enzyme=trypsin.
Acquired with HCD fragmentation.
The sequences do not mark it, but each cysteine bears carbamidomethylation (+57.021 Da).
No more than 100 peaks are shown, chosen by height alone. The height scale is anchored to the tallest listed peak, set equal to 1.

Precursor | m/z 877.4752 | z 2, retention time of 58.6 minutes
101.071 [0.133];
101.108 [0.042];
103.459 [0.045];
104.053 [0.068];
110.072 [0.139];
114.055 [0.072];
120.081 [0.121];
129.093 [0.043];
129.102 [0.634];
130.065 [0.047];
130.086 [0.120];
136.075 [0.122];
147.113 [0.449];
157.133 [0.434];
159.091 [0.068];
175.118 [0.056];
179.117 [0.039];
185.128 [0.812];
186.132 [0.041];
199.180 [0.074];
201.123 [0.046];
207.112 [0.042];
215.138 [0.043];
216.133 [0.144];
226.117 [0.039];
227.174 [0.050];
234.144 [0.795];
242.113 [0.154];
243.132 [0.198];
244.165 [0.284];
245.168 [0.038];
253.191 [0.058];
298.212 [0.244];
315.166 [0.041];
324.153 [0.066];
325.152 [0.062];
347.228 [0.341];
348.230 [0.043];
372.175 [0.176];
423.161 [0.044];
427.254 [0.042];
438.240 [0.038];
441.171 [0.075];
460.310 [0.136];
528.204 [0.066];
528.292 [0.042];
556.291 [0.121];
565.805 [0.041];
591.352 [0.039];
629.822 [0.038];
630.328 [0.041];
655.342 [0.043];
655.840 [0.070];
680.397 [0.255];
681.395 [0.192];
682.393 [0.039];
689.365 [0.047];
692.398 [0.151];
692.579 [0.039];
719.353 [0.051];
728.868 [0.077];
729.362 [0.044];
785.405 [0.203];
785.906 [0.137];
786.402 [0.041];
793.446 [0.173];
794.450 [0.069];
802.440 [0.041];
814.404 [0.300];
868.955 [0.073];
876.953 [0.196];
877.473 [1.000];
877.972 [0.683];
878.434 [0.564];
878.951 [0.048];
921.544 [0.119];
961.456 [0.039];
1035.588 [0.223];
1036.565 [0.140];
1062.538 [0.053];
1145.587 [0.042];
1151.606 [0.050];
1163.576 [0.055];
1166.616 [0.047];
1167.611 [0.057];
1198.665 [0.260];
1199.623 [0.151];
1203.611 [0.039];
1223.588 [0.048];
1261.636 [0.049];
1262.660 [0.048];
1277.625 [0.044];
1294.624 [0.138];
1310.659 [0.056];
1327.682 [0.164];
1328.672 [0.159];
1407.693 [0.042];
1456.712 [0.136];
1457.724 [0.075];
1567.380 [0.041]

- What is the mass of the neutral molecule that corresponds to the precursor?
  1752.936 Da, the result of (m/z minus 1.00728) times 2.

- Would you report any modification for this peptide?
  Nope.

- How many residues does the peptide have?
  15 residues in total.

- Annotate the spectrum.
  Imm-K at 101.108; Imm-M at 104.053; y1-18 at 129.102; y1-17 at 130.086; Imm-Y at 136.075; y1 at 147.113; a2 at 157.133; b2 at 185.128; b2 isotope at 186.132; int LL-28 at 199.180; int LS at 201.123; int LE-28 at 215.138; y2-18 at 216.133; int LL at 227.174; y2 at 234.144; int LE at 243.132; b3 at 298.212; y3 at 347.228; y3 isotope at 348.230; int LEE at 372.175; b4 at 427.254; y4 at 460.310; b5 at 556.291; y5 at 591.352; y11-18^2+ at 655.342; y11-17^2+ at 655.840; y6 at 692.398; b6 at 719.353; y12^2+ at 728.868; y13^2+ at 785.405; y13^2+ isotope at 785.906; y13^2+ 2nd isotope at 786.402; y7 at 793.446; y7 isotope at 794.450; precursor-17^2+ at 868.955; precursor^2+ at 877.473; precursor^2+ isotope at 877.972; y8 at 921.544; y9 at 1035.588; b9 at 1062.538; b10-18 at 1145.587; b10 at 1163.576; y10 at 1198.665; b11-17 at 1277.625; b11 at 1294.624; y11-17 at 1310.659; y11 at 1327.682; b12 at 1407.693; y12 at 1456.712; y12 isotope at 1457.724

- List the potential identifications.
  ALLEEYNKTTMLLSK (very strong)